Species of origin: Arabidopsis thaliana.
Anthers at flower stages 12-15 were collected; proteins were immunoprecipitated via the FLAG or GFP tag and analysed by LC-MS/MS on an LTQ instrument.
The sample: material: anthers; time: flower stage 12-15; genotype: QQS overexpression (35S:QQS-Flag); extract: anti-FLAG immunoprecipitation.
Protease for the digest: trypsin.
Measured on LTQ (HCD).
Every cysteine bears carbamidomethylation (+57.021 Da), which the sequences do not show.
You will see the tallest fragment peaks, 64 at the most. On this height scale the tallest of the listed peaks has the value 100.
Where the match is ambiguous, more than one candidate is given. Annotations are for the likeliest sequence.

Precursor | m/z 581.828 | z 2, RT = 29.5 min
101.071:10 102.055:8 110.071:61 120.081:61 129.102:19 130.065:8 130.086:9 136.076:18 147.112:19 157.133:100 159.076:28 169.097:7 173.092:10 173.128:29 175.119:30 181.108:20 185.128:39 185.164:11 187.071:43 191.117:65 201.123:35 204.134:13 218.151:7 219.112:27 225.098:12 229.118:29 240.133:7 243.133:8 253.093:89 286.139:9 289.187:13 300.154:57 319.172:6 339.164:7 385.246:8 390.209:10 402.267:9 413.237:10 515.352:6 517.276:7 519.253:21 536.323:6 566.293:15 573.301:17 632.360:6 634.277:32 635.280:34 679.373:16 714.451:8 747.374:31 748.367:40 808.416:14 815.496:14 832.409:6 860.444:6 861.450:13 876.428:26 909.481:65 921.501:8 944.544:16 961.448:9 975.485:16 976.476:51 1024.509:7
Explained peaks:
| m/z | ion |
|---|---|
| 101.071 | imm Q |
| 102.055 | imm E |
| 120.081 | imm F |
| 129.102 | y1-H2O |
| 130.086 | y1-NH3 |
| 147.112 | y1 |
| 191.117 | a2 |
| 201.123 | y2-NH3 |
| 218.151 | y2 |
| 219.112 | b2 |
| 289.187 | y3 |
| 385.246 | y4-NH3 |
| 402.267 | y4 |
| 515.352 | y5 |
| 714.451 | y7 |
| 815.496 | y8 |
| 944.544 | y9 |
Assignment: AFETAQIIAAK
Match confidence: near certain
Modified residues: none
Intensity explained: 23%
Bond coverage: 8 of 10
Source protein: Phosphoglycerate mutase-like protein 4 (At3g50520, Q9SCS3)
Taxon: Arabidopsis thaliana
Measured neutral mass: 1161.641 Da
Probable co-eluting peptide: QNLELYVER, 2+, precursor 582.31. Ions: y1 175.119, y4 566.293, y5 679.373, y6 808.416, b7 860.444, y7 921.501